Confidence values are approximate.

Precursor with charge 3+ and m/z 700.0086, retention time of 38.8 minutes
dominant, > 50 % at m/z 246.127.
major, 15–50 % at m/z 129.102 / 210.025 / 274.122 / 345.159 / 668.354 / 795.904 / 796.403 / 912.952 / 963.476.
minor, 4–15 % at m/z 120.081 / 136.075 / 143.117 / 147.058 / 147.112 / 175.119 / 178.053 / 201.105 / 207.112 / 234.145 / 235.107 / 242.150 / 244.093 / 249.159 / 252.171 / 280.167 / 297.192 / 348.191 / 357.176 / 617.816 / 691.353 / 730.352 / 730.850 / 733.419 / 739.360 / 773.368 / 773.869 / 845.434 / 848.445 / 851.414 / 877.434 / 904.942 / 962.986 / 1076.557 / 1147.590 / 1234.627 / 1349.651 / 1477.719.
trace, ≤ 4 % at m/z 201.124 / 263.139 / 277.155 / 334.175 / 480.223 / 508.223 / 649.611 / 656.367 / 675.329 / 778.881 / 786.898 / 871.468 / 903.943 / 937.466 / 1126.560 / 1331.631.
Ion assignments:
- y1, 147.112
- y2, 234.145
- y6, 733.419
- y7, 848.445
- y8, 963.476
- y9, 1076.557
- y10, 1147.590
- y11, 1234.627
- y11++, 617.816
- y12, 1349.651
- y12++, 675.329
- y13, 1477.719
- y13++, 739.360
- y14++, 795.904
- y15++, 877.434
- y16++, 912.952
- b2, 274.122
- b3, 345.159
- b4, 508.223
- y1-H2O, 129.102
- y12-H2O, 1331.631
- y13-H2O++, 730.352
- y13-NH3++, 730.850
- y14-H2O++, 786.898
- y16-H2O++, 903.943
- a1, 147.058
- a2, 246.127
- internal AY-CO, 207.112
- internal AY, 235.107
- internal LQ, 242.150
- internal QD, 244.093
- internal YL-CO, 249.159
- internal YL, 277.155
- internal VAY, 334.175
- internal AYL, 348.191
- internal LQD, 357.176
- Imm-Y, 136.075
- y14++ 13C, 796.403
Assignment: (carb)-MVAYLQDSALDDERLTSK - moderate, 80%; none of these - very weak, 20%

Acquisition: organism=Mus musculus. Sample conditions: material: keratinocytes; genotype: Cre-inducible TurboID-MAP3K1 transgenic. The enzyme used for digestion was trypsin. Precursors were fragmented using HCD; instrument: Orbitrap Eclipse.